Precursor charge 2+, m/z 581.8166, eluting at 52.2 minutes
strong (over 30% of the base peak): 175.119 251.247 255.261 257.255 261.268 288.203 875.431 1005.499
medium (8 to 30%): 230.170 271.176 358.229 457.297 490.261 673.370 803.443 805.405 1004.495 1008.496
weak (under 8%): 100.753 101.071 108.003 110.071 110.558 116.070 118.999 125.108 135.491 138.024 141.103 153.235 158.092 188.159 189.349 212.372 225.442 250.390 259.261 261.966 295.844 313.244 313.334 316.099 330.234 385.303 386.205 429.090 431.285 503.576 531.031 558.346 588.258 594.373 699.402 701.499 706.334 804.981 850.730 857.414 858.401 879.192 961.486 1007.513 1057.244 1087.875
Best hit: [TMT6plex]-QVTDSDIR
Conf.: 99%
Modified residues: a TMT 6/10/11-plex tag on the N-terminus | Elemental formula: C45[13C]4H84N13[15N]O18 | Calculated mass: 1161.6193 Da | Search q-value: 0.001 | Precursor neutral mass: 1161.619 Da | Order not shown by the fragments: S5-D6
Assigned peaks: 175.119 y1 | 288.203 y2 | 490.261 y4 | 706.334 y6 | 805.405 y7 | 358.229 b1 | 457.297 b2 | 558.346 b3 | 673.370 b4 | 875.431 b6 | 158.092 y1-17 | 271.176 y2-17 | 386.205 y3-17 | 588.258 y5-17 | 857.414 b6-18 | 858.401 b6-17 | 330.234 a1 | 101.071 Q immonium | 230.170 whole tag

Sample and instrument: The origin of the sample is Mytilus galloprovincialis. The sample: run type: fraction series; material: gills; mixed conditions: control, solvent control (acetone) and TDCPP 10 µg/L at 7 and 28 days; extract: high pH reversed-phase peptide fraction; fraction: fraction 1. Protease used: trypsin. The mass spectrometer used for acquisition was LTQ Orbitrap Elite.